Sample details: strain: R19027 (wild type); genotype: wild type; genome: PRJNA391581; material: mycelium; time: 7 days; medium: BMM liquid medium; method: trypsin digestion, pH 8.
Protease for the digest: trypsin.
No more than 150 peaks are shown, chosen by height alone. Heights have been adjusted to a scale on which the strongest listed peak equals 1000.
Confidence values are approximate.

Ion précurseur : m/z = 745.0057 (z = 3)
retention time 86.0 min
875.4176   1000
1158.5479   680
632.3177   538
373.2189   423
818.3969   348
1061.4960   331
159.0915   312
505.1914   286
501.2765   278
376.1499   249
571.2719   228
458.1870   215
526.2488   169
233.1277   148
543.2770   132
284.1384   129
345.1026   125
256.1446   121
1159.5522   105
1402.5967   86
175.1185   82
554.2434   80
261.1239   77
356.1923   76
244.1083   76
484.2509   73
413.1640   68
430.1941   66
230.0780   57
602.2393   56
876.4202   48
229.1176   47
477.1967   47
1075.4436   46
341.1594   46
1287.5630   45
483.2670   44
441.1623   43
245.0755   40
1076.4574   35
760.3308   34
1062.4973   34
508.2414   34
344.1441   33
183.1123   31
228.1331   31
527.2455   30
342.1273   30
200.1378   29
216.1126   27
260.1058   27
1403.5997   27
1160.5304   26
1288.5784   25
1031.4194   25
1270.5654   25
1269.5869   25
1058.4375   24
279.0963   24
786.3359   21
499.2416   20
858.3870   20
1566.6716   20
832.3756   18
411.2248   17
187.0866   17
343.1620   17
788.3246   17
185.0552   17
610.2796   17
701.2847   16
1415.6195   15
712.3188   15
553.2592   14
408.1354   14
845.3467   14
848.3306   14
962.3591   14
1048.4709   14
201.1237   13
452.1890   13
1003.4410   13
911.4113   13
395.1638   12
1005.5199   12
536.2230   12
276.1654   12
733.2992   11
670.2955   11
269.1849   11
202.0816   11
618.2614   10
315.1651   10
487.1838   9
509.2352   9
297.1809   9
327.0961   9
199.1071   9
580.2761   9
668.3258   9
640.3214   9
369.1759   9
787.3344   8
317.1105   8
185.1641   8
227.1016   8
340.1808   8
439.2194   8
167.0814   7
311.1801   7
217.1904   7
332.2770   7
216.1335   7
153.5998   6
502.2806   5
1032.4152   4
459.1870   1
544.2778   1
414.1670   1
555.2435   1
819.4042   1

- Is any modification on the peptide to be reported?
  No, none.

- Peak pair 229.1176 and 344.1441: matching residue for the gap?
  The gap comes to 115.0265. The residue that fits is aspartate (D), residue mass 115.0269.

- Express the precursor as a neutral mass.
  With 1.00728 as the proton mass, (m/z − 1.00728) × 3 = 2231.995 Da.

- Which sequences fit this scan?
  LDDNLPYDEPWGWMQPTR
Certainty: 0.99

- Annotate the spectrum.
  159.0915 -> Imm-W; 175.1185 -> y1; 199.1071 -> PT internal; 200.1378 -> NL-CO internal; 201.1237 -> a2; 202.0816 -> DN-CO internal; 216.1126 -> WG-CO internal; 227.1016 -> EP internal; 228.1331 -> NL internal; 229.1176 -> b2; 230.0780 -> DN internal; 233.1277 -> PY-CO internal; 244.1083 -> WG internal; 245.0755 -> DE internal; 256.1446 -> PW-CO internal; 260.1058 -> MQ internal; 261.1239 -> PY internal; 276.1654 -> y2; 279.0963 -> YD internal; 284.1384 -> PW internal; 341.1594 -> PWG internal; 342.1273 -> DEP internal; 343.1620 -> DNL internal; 344.1441 -> b3; 345.1026 -> DDN internal; 356.1923 -> y3-NH3; 373.2189 -> y3; 376.1499 -> PYD internal; 430.1941 -> a4; 441.1623 -> b4-NH3; 458.1870 -> b4; 459.1870 -> b4 13C; 483.2670 -> y4-H2O; 484.2509 -> y4-NH3; 501.2765 -> y4; 502.2806 -> y4 13C; 505.1914 -> PYDE internal; 543.2770 -> a5; 544.2778 -> a5 13C; 553.2592 -> b5-H2O; 554.2434 -> b5-NH3; 555.2435 -> b5-NH3 13C; 571.2719 -> b5; 632.3177 -> y5; 668.3258 -> b6; 786.3359 -> PWGWMQ internal; 787.3344 -> PWGWMQ internal 13C; 788.3246 -> PYDEPW internal; 818.3969 -> y6; 819.4042 -> y6 13C; 858.3870 -> y7-NH3; 875.4176 -> y7; 876.4202 -> y7 13C; 1058.4375 -> b9-NH3; 1061.4960 -> y8; 1062.4973 -> y8 13C; 1158.5479 -> y9; 1159.5522 -> y9 13C; 1269.5869 -> y10-H2O; 1270.5654 -> y10-NH3; 1415.6195 -> b12

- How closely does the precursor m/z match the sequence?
  The computed m/z is 745.0055; the error is therefore +0.3 ppm.

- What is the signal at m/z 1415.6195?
  At m/z 1415.6195 the ion is b12, which denotes the first 12 residues (LDDNLPYDEPWG), charge 1+.